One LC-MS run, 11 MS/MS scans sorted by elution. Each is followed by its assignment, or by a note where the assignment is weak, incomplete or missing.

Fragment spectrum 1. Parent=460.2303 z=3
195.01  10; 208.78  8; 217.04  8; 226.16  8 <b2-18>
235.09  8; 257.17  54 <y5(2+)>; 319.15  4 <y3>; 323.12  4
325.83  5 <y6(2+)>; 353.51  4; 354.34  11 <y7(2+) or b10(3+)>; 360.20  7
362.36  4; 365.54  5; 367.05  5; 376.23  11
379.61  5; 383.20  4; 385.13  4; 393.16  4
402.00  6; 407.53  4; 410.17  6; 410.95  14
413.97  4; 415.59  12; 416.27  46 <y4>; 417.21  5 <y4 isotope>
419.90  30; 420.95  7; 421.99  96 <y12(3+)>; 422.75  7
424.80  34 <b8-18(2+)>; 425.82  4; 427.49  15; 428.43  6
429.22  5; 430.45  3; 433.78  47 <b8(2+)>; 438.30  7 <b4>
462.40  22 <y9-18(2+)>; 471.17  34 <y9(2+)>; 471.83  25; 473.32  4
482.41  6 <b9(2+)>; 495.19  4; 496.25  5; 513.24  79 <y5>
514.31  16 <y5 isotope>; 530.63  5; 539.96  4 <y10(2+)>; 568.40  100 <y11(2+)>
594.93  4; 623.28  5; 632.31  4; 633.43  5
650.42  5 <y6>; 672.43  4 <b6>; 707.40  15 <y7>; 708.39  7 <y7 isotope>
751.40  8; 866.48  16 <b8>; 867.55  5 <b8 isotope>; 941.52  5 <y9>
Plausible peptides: {"DKGHPHGHPPGSR": "99%"}
Mods: none
Calculated monoisotopic mass: 1377.6650 Da
Mass error: +2.9 ppm
From protein: Reticulon-4 receptor-like 1 (Rtn4rl1, Q8K0S5)
Species: Mus musculus
Observed mass: 1377.669 Da

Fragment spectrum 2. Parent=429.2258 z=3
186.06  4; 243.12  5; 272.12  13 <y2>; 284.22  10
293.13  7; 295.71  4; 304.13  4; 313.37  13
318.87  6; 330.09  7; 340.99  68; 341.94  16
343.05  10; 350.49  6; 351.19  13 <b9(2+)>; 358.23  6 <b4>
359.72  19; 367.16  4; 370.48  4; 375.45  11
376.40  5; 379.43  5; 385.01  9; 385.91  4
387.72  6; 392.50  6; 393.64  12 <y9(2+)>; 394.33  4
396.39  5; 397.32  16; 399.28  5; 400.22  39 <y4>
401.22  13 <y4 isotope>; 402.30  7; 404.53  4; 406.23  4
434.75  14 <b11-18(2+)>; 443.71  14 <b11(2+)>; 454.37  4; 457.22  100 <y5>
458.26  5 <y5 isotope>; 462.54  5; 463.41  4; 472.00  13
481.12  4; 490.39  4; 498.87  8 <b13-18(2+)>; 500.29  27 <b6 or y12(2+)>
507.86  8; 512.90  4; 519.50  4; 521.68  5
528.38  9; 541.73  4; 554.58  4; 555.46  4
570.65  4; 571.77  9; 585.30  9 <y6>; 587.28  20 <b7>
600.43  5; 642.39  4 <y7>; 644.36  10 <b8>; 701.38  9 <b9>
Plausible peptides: {"TKGAAASGGQGGAPR": "99%"}
Mods: none
Calculated monoisotopic mass: 1284.6535 Da
Mass error: +1.6 ppm
From protein: Tubby protein homolog (Tub, O88808)
Species: Rattus norvegicus
Observed mass: 1284.656 Da

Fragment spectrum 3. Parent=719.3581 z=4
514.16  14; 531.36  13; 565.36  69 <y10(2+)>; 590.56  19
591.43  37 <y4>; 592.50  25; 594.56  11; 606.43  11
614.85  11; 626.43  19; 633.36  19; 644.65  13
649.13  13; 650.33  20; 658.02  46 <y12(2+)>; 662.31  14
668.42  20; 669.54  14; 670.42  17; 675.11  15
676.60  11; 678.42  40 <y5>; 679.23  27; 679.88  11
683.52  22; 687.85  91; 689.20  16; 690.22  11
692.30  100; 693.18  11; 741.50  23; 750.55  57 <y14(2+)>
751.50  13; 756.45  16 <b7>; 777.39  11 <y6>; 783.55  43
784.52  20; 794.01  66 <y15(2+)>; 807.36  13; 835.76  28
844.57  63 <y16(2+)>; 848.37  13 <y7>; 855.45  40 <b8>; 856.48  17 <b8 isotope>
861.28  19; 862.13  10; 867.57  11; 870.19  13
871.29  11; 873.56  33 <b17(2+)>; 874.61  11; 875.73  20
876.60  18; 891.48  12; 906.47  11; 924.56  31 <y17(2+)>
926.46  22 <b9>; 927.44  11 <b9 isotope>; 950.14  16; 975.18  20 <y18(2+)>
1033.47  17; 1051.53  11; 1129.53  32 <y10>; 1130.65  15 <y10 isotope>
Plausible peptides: {"GQDDKVLVATC[+57.0215]TSANGKPPSAVSWETR": "99%"}
Mods: carbamidomethylation on C11
Calculated monoisotopic mass: 2873.3978 Da
Mass error: +1.9 ppm
From protein: Nectin-1 (Nectin1, Q9JKF6)
Species: Mus musculus
Observed mass: 2873.403 Da

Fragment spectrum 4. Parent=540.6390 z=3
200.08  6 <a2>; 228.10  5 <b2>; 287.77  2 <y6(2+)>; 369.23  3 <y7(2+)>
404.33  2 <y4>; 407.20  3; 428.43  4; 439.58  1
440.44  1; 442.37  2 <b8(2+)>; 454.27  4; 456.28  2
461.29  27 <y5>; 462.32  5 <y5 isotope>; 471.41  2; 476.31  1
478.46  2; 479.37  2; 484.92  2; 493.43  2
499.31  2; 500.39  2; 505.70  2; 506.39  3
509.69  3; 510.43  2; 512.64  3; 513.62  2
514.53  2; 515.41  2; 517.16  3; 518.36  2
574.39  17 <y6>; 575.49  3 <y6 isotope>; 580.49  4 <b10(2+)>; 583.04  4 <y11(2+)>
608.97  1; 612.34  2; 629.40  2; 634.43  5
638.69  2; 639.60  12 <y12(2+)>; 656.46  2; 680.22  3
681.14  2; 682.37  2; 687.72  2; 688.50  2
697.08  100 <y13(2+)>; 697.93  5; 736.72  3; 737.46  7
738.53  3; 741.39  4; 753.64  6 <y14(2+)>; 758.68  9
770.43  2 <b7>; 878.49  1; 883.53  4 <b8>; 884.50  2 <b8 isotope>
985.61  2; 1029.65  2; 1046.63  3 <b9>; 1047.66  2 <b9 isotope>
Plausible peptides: {"NLDLKGELYIGGLSK": "99%"}
Mods: none
Calculated monoisotopic mass: 1618.8930 Da
Mass error: +1.3 ppm
Observed mass: 1618.895 Da

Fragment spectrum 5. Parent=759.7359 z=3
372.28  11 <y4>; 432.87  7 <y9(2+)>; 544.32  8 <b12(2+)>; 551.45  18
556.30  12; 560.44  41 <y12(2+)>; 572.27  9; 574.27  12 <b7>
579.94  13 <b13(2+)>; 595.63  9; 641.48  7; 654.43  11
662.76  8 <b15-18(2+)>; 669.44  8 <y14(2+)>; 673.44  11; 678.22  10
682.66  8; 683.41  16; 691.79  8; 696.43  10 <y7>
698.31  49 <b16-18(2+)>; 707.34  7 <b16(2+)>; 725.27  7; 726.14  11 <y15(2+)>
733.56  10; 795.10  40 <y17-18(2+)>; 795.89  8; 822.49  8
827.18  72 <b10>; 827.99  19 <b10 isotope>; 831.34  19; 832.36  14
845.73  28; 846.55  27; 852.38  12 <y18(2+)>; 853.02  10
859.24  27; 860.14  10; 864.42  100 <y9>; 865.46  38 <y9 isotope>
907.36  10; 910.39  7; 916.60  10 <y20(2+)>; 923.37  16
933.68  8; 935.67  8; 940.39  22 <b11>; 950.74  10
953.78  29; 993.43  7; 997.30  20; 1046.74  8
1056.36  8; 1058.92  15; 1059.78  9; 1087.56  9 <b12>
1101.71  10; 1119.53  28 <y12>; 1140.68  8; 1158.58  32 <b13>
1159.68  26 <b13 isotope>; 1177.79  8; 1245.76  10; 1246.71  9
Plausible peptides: {"TDGATGAPGVLFAPSAPAPNLPAGK": "90%"}
Mods: none
Calculated monoisotopic mass: 2276.1801 Da
Mass error: +2.5 ppm
From protein: Neurexin-2 (Nrxn2, E9Q7X7)
Species: Mus musculus
Observed mass: 2276.186 Da

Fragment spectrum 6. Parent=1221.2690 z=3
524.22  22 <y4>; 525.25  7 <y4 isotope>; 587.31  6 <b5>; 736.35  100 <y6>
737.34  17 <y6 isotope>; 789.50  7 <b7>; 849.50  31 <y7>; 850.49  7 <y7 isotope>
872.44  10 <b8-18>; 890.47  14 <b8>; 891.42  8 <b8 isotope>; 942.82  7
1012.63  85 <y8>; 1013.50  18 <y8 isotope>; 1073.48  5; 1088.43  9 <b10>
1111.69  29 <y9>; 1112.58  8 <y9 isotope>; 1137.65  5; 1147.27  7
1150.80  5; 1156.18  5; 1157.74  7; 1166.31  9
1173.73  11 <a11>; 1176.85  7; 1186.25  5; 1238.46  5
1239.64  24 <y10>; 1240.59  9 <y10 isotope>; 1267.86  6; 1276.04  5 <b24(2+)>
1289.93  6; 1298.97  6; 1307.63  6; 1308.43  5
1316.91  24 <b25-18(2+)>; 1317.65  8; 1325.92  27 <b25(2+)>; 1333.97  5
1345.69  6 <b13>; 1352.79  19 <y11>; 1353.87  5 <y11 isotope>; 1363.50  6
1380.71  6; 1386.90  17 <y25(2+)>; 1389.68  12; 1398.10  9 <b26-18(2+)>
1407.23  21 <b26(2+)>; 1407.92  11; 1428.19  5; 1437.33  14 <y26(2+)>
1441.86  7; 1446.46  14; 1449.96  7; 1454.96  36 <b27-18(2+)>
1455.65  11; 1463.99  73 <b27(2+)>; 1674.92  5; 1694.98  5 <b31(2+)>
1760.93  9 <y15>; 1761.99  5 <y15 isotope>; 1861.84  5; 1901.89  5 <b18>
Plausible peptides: {"SDRIDAMTPTLGSSNNQLSSSFLQVYIPDYSVR": "90%"}
Mods: none
Calculated monoisotopic mass: 3660.7730 Da
Mass error: +3.3 ppm
Observed mass: 3660.785 Da

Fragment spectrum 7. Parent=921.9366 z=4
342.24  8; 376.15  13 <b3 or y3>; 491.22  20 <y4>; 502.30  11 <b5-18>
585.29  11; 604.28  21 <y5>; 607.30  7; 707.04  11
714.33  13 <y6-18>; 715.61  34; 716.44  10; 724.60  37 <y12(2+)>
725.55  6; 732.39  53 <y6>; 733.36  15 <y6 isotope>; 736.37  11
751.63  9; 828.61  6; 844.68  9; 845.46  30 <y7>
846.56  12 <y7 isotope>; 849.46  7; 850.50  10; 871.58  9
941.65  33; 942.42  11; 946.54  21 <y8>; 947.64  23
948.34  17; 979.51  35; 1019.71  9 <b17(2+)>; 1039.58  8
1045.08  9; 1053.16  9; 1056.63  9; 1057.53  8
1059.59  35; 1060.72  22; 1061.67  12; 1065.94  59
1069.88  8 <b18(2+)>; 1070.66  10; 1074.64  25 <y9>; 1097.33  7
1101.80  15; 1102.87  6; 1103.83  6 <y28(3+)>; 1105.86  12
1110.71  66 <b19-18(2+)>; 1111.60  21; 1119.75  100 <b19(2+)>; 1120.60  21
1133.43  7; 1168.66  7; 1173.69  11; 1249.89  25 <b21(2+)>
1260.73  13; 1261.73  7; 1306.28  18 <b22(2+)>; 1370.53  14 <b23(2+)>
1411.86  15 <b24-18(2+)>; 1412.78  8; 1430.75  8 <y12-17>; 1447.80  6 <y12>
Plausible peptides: {"M[+15.9949]DLSGNEIEYMEPHVFETVPYLQTLQLDSNR": "45%", "MDLSGNEIEYM[+15.9949]EPHVFETVPYLQTLQLDSNR": "45%"}
The site of the modification is ambiguous.
From protein: Leucine-rich repeat transmembrane neuronal protein 1 (Lrrtm1, Q8K377)
Species: Mus musculus
Observed mass: 3683.717 Da

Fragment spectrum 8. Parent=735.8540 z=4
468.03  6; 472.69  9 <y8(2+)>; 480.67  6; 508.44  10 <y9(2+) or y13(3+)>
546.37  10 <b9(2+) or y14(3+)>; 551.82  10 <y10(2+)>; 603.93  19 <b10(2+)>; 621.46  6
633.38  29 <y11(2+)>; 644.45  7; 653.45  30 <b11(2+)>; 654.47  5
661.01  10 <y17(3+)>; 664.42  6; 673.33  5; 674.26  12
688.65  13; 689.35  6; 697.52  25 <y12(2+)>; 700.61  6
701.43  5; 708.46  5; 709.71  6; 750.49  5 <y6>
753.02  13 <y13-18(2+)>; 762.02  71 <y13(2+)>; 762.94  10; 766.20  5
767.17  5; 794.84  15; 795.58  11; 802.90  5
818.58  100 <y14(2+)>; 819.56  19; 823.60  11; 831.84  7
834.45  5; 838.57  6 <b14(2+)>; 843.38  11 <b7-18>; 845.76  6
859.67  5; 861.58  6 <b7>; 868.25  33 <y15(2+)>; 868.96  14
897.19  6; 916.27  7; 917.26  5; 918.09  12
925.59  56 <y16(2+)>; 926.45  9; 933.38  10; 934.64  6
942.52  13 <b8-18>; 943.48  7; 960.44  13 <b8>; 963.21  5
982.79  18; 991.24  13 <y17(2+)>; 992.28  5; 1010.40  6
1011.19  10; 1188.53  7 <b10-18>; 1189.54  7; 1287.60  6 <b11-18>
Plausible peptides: {"ESLRPYDVMDVIEQYSAGHLDM[+15.9949]LSR": "99%"}
Mods: oxidation on M22
Calculated monoisotopic mass: 2939.3793 Da
Mass error: +2.6 ppm
Observed mass: 2939.387 Da

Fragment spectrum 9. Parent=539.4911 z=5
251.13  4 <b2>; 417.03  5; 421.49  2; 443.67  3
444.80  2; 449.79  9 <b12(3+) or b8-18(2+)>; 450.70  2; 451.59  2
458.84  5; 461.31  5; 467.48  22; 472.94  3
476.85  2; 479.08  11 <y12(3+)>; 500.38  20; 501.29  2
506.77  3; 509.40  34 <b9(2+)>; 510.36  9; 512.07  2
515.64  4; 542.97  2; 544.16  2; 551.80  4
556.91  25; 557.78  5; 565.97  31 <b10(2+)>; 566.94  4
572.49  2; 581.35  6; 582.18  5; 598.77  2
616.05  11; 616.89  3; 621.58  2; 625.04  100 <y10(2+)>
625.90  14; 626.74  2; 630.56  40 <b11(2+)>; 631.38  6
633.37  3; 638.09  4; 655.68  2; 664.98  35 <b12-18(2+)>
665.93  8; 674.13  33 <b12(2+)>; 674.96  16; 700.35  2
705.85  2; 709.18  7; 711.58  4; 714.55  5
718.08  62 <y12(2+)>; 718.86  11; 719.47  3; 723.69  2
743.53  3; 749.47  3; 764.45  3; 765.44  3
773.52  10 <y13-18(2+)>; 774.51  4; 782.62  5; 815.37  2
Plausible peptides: {"HIVVC[+57.0215]GHITLESVSNFLKDFLHK": "99%"}
Mods: carbamidomethylation on C5
Calculated monoisotopic mass: 2692.4159 Da
Mass error: +1.2 ppm
Observed mass: 2692.419 Da

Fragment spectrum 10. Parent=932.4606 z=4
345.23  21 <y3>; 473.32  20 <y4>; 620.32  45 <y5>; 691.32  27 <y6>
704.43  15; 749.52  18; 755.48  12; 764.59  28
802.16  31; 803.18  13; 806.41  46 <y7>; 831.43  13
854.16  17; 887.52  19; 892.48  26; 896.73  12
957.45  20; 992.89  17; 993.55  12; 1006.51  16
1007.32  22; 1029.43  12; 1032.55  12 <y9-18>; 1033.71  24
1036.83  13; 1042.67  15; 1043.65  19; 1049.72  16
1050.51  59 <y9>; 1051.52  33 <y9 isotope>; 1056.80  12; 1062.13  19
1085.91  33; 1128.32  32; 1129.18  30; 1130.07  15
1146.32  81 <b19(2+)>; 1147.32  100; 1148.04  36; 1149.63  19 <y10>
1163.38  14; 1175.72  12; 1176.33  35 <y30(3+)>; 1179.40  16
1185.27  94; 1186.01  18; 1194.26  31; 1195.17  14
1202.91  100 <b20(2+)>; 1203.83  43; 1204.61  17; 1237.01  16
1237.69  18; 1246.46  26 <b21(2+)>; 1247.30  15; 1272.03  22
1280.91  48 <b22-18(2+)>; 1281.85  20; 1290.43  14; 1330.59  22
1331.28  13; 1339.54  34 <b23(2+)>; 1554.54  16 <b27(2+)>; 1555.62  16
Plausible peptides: {"SNQFAGLNQLIWLYLDHNYISSVDEDAFQGIR": "90%"}
Mods: none
Calculated monoisotopic mass: 3725.8114 Da
Mass error: +0.5 ppm
Observed mass: 3725.813 Da

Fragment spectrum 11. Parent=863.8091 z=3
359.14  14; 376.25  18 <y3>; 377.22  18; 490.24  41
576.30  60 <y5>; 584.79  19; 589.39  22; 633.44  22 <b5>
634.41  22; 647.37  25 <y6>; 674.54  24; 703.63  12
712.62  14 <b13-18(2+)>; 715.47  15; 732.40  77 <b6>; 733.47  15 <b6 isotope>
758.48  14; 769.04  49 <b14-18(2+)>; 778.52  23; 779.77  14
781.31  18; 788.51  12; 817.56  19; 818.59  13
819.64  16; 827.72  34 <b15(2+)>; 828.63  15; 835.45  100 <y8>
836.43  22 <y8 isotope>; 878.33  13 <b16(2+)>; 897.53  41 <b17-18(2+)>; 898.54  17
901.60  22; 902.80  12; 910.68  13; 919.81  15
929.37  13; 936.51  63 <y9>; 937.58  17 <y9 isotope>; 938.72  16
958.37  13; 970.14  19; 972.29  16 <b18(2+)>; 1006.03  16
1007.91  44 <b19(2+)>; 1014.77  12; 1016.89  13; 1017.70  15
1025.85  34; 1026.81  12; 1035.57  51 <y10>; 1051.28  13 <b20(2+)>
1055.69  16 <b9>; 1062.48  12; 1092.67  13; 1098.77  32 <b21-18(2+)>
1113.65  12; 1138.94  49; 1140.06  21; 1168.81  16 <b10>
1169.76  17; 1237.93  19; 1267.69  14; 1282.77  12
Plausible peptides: {"MLQM[+15.9949]LVLPLIVSSLVTGMASLDNK": "65%", "M[+15.9949]LQMLVLPLIVSSLVTGMASLDNK": "35%"}
The site of the modification is ambiguous.
Observed mass: 2588.405 Da

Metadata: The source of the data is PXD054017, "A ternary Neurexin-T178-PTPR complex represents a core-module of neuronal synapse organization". Species in the dataset: Mus musculus and Rattus norvegicus. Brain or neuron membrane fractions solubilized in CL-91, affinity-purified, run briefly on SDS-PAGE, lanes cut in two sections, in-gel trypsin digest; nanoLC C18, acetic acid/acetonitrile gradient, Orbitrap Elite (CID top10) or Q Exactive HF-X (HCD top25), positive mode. Sample conditions: material: brain membrane fraction; treatment: affinity purification with anti-NRX1-3; method: Orbitrap Elite, CID top10. Digested with trypsin. Acquired with CID fragmentation. Low-resolution MS/MS; allow 0.5 m/z on fragment masses.